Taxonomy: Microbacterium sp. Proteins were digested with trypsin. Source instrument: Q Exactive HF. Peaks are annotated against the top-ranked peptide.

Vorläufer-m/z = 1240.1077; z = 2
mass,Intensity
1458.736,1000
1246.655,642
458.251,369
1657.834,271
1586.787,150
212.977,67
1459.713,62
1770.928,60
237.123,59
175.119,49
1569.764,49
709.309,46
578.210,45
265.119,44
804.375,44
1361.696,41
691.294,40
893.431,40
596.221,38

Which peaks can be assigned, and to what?
y1	175.119
a2	237.123
b2	265.119
y3	458.251
b5-H2O	578.210
b5	596.221
b6-H2O	691.294
b6	709.309
b7-H2O	804.375
b8	893.431
y10	1246.655
y11	1361.696
y12	1458.736
y13-NH3	1569.764
y13	1586.787
y14	1657.834
y15	1770.928

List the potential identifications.
TYESDLLAQPDPTTFQTLPWR, probability 99%

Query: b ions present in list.
b2, b5, b6 and b8.

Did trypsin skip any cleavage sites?
No, none.

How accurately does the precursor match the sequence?
The theoretical m/z is 1240.1106, which gives an error of -2.4 ppm.

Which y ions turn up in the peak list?
y1, y3, y10, y11, y12, y13, y14 and y15.